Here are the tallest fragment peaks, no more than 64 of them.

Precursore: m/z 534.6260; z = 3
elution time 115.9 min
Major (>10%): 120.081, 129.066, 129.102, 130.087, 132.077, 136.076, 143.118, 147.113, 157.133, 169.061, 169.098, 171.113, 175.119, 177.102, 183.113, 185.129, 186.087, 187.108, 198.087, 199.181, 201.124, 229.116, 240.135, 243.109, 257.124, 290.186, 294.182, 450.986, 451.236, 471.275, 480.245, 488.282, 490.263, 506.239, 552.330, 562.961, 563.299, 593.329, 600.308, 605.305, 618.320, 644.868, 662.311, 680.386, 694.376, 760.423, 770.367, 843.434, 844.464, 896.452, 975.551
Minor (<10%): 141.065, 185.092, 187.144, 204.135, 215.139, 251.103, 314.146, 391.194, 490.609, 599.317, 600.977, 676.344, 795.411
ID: [Carbamidomethyl]-GQAGQKPALTIGEFK
Probability correct: 70%
Assigned peaks:
  129.10 y1-H2O
  975.55 y9
  680.39 y13^2
  243.11 b2
  120.08 imm F
  694.38 y6
  480.25 y4
  147.11 y1
  644.87 y12^2
  294.18 y2
  593.33 y5
  257.12 internal QAG
  488.28 y9^2
  130.09 y1-NH3
  552.33 y10^2
  314.15 b3
  795.41 b8

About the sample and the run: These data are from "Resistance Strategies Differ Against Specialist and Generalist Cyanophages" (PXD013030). Recorded for this sample: organism: Synechococcus; treatment: cyanophage infection. Digestion of the proteins employed trypsin. Acquisition: HCD on Q Exactive.